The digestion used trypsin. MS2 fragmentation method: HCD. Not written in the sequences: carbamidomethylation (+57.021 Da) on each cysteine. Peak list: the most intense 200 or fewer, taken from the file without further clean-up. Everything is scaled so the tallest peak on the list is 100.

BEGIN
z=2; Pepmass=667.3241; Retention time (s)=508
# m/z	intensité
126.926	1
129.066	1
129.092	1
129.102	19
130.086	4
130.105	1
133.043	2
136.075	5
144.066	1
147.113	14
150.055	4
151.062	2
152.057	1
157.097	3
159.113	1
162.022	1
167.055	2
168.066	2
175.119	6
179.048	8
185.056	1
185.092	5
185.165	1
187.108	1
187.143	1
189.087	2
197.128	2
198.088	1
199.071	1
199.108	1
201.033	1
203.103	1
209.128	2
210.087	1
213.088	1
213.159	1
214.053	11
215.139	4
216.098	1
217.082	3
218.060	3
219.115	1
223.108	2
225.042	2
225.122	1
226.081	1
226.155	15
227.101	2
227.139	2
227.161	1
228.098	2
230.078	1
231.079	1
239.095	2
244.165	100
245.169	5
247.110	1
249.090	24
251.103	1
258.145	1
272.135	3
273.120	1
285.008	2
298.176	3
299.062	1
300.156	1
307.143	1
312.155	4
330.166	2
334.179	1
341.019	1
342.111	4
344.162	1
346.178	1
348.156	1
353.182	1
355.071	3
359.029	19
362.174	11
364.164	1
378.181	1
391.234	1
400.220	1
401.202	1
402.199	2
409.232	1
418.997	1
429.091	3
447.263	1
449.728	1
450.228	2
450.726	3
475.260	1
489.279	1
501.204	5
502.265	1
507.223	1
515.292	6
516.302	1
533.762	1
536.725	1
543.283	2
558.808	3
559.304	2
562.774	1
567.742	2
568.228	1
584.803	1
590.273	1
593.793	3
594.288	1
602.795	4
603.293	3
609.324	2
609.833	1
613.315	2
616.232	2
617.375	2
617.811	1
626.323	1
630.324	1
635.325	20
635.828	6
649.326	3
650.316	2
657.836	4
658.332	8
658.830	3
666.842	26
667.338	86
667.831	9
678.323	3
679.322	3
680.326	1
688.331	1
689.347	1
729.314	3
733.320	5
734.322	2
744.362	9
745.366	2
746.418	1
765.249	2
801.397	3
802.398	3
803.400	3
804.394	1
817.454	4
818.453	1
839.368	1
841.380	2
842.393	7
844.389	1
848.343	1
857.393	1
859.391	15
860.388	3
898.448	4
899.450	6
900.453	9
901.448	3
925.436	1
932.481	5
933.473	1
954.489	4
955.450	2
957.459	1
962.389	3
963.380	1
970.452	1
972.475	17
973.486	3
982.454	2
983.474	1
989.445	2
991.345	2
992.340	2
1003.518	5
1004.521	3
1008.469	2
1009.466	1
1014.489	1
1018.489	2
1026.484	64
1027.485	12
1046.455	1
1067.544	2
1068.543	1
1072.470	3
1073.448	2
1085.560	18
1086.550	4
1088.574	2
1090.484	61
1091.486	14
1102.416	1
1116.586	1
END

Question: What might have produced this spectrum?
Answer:
- TM(+15.99)IIDNDRDPK (almost certain)

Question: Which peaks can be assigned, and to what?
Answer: 129.102 -> y1-H2O, 130.086 -> y1-NH3, 130.105 -> y1-H2O M+1, 147.113 -> y1, 185.092 -> b2-CH4SO, 213.088 -> DP internal, 226.155 -> y2-H2O, 227.139 -> y2-NH3, 227.161 -> y2-H2O M+1, 230.078 -> DN internal, 231.079 -> b2-H2O, 244.165 -> y2, 245.169 -> y2 M+1, 249.090 -> b2, 272.135 -> DR internal, 298.176 -> b3-CH4SO, 334.179 -> a3, 344.162 -> b3-H2O, 362.174 -> b3, 447.263 -> a4, 475.260 -> b4, 501.204 -> DNDR internal, 515.292 -> y4, 543.283 -> y9++, 630.324 -> y5, 635.325 -> precursor-CH4SO++, 635.828 -> precursor-CH4SO++ M+1, 744.362 -> y6, 745.366 -> y6 M+1, 841.380 -> y7-H2O, 859.391 -> y7, 860.388 -> y7 M+1, 955.450 -> y8-NH3, 972.475 -> y8, 973.486 -> y8 M+1, 1026.484 -> b9-CH4SO, 1027.485 -> b9-CH4SO M+1, 1067.544 -> y9-H2O, 1068.543 -> y9-H2O M+1, 1072.470 -> b9-H2O, 1073.448 -> b9-NH3, 1085.560 -> y9, 1090.484 -> b9, 1091.486 -> b9 M+1

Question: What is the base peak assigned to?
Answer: At m/z 244.165 the ion is y2, which denotes the last 2 residues (PK), charge 1+.